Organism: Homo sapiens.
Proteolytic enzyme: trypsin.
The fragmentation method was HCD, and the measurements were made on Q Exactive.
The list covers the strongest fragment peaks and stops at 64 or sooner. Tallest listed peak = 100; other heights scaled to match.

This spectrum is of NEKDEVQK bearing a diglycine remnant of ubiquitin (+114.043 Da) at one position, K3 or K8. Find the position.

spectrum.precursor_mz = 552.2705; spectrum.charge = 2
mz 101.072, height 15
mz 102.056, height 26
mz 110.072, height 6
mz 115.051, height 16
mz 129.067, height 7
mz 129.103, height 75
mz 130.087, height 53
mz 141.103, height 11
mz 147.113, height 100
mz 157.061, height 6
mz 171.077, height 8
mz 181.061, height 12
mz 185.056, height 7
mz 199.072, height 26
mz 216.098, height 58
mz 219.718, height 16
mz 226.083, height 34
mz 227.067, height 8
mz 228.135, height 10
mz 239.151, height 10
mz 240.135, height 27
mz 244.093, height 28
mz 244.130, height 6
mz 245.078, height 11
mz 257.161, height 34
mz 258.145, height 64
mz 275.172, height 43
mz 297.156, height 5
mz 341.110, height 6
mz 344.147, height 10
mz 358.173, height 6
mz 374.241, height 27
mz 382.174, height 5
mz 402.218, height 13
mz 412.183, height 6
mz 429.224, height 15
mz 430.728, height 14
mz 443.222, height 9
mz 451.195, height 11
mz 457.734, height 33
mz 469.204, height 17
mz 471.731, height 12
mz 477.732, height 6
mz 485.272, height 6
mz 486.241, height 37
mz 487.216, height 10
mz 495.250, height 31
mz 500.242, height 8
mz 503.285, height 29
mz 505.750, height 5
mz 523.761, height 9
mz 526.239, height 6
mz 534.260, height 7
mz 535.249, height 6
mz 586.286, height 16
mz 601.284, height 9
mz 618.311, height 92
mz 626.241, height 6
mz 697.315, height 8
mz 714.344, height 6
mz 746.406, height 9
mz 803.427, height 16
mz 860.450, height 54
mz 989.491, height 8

Localization to K3 is in line with y1 at 147.113, y2 at 275.172 and y5 at 618.311; localization to K8 is not. Localized to K3: NEK(+114.04)DEVQK.

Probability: 0.99
Marked peaks: 101.07 is Imm-Q; 102.06 is Imm-E; 129.10 is y1-H2O; 130.09 is y1-NH3; 147.11 is y1; 216.10 is a2; 226.08 is b2-H2O; 227.07 is b2-NH3; 228.14 is internal-VQ; 244.09 is b2; 245.08 is internal-DE; 257.16 is y2-H2O; 258.15 is y2-NH3; 275.17 is y2; 344.15 is internal-DEV; 358.17 is internal-K(+114.04)D; 374.24 is y3; 430.73 is y6^2; 469.20 is b3-NH3; 485.27 is y4-H2O; 486.24 is y7-H2O^2; 487.22 is internal-EK(+114.04)D; 495.25 is y7^2; 503.29 is y4; 586.29 is internal-K(+114.04)DEV; 601.28 is y5-NH3; 618.31 is y5; 860.45 is y6; 989.49 is y7